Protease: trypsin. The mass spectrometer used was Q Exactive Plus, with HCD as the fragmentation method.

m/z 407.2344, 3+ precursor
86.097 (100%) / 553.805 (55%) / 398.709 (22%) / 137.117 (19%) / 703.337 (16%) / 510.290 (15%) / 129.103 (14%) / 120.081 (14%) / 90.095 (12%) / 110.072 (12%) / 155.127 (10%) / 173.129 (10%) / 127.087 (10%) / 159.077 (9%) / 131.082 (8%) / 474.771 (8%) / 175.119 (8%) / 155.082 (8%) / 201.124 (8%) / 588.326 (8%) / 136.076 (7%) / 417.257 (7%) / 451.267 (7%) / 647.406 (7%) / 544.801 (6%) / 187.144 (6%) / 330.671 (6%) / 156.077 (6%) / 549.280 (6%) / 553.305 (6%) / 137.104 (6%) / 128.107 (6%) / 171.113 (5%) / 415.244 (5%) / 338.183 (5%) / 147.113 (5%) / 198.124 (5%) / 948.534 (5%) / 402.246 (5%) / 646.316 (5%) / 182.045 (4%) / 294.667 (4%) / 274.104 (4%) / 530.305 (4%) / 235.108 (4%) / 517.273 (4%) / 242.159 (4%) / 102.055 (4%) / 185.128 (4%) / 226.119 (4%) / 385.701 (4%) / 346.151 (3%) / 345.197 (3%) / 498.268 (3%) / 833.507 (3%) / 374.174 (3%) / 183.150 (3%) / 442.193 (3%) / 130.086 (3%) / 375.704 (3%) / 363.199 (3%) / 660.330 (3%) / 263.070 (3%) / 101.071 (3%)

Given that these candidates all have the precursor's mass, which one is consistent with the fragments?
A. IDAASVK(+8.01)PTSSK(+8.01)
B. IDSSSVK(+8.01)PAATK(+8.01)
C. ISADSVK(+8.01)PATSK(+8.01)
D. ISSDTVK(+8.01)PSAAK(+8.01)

Selected: C, ISADSVK(+8.01)PATSK(+8.01). The b and y ions that match come to 3 for A, 3 for B, 10 for C and 4 for D.

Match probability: 0.99
Assigned peaks:
immonium L/I: 86.10
int. SA-CO: 131.08
y_1-H2O: 137.12
y_1: 155.13
int. SA: 159.08
a_2: 173.13
b_2: 201.12
y_2: 242.16
int. SAD: 274.10
y_8++: 417.26
y_9++: 474.77
y_10++: 510.29
y_11-H2O++: 544.80
y_11++: 553.81
y_6: 647.41
y_8: 833.51
y_9: 948.53